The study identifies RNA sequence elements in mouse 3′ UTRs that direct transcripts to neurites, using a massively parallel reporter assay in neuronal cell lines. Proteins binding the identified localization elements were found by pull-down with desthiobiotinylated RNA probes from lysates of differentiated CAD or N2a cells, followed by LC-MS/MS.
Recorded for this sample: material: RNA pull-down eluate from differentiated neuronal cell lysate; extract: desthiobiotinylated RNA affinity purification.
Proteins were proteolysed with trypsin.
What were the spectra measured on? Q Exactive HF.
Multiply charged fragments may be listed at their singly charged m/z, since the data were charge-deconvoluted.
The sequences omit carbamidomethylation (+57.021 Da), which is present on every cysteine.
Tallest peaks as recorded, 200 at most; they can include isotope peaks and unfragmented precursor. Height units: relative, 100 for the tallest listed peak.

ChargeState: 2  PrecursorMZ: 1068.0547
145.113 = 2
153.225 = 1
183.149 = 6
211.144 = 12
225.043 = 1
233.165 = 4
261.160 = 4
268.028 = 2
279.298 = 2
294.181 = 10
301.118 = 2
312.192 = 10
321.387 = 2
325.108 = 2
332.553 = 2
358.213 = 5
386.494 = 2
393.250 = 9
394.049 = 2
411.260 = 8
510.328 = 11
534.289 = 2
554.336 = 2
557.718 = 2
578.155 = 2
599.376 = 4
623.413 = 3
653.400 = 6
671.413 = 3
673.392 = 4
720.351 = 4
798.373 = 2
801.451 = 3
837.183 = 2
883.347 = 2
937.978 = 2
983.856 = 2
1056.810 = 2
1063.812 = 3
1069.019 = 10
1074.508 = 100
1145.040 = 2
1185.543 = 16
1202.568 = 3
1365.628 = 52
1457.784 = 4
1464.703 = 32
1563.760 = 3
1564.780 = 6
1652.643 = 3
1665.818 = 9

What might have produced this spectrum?
LFPITVVYQPQEADQTASK
Confidence in the match: 0.99

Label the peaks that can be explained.
int PI-CO 183.149 | int PI 211.144 | a2+ 233.165 | b2+ 261.160 | int PIT-H2O 294.181 | int PIT 312.192 | b3+ 358.213 | int PITV 411.260 | int PITVV 510.328 | y5+ 534.289 | b5-H2O+ 554.336 | b6-H2O+ 653.400 | b6+ 671.413 | int PITVVY 673.392 | y7+ 720.351 | y17++ 937.978 | y10+ 1074.508 | y11-NH3+ 1185.543 | y11+ 1202.568 | y12+ 1365.628 | y13+ 1464.703 | y14+ 1563.760

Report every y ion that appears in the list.
y5, y7, y10, y11, y12, y13, y14 and y17.